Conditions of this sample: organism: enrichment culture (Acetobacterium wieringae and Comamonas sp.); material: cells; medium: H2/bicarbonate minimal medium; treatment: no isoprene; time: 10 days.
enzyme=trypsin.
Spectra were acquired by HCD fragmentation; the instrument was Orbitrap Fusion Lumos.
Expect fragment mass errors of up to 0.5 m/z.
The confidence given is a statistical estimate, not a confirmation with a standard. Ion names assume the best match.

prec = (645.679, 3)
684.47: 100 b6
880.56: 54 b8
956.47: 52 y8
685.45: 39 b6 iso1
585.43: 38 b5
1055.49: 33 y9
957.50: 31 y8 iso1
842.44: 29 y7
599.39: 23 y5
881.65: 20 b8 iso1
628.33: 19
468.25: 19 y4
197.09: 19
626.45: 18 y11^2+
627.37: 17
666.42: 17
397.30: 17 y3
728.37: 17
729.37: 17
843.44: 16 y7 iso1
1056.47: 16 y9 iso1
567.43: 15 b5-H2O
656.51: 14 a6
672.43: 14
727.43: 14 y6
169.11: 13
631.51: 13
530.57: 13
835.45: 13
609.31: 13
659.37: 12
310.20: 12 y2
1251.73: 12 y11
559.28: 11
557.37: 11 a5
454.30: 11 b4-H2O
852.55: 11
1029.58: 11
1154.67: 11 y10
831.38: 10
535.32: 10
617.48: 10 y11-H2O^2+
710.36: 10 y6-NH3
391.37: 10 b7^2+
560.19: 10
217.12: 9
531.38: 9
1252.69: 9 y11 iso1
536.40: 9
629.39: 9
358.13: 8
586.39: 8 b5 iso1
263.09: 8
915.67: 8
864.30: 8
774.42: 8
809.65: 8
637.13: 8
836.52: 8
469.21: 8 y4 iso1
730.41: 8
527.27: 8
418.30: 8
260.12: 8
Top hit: KLETIVPVVNDQMASYK (99%)
Molecular formula: C86H143N21O27S | Theoretical neutral mass: 1934.0183 Da | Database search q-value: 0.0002 | Measured neutral mass: 1934.015 Da | Order taken from the database: K1-I5, Y16-K17